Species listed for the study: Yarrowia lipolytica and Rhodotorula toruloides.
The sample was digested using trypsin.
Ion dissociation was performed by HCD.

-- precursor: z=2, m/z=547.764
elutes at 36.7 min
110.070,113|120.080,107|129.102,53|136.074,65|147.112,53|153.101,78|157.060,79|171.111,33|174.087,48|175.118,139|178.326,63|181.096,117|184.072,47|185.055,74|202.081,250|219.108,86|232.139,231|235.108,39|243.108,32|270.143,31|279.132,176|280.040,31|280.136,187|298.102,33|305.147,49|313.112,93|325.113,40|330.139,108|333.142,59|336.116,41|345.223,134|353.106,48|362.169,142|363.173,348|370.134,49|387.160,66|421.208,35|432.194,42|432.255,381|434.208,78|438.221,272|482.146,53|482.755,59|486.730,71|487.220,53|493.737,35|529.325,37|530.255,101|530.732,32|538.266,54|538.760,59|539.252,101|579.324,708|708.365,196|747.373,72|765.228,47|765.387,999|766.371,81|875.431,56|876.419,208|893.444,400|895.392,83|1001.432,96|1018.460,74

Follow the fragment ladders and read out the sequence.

In neutral form, the 2+ precursor at m/z 547.764 has a mass of 1093.513 Da.

From a start of water plus a proton (19.018), the y ions read from the C-terminal end:
y1 175.118: +156.100 = R
y2 232.139: +57.021 = G
y3 345.223: +113.084 = L/I
y4 432.255: +87.032 = S
y5 579.324: +147.069 = F
y6 708.365: +129.041 = E
y7 765.387: +57.022 = G
y8 893.444: +128.057 = Q
Intact peptide (MH+) less the final y ion: 201.08 = a gap that could be N + S

b ladder from the N-terminus, baseline proton = 1.007:
b2 202.081: +201.074 = a gap that could be N + S
b3 330.139: +128.058 = Q
b4 387.160: +57.021 = G

Combined: [gap 201.074]QGEFSLGR. These steps give only the mass of each gap. Leu and Ile weigh the same, so both are written L.

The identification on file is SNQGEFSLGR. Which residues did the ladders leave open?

201.074: SN, 201.075 by calculation
The whole peptide comes to 1093.515 Da, against 1093.513 measured.

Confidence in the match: 99%
Annotation:
120.080 Imm-F
171.111 int(LG)
174.087 a2
175.118 y1
184.072 b2-H2O
185.055 b2-NH3
202.081 b2
232.139 y2
235.108 int(FS)
243.108 int(NQ)
313.112 b3-NH3
330.139 b3
345.223 y3
370.134 b4-NH3
387.160 b4
432.255 y4
438.221 y8-H2O^2
538.760 p-H2O^2
539.252 p-NH3^2
579.324 y5
708.365 y6
747.373 y7-H2O
765.387 y7
875.431 y8-H2O
876.419 y8-NH3
893.444 y8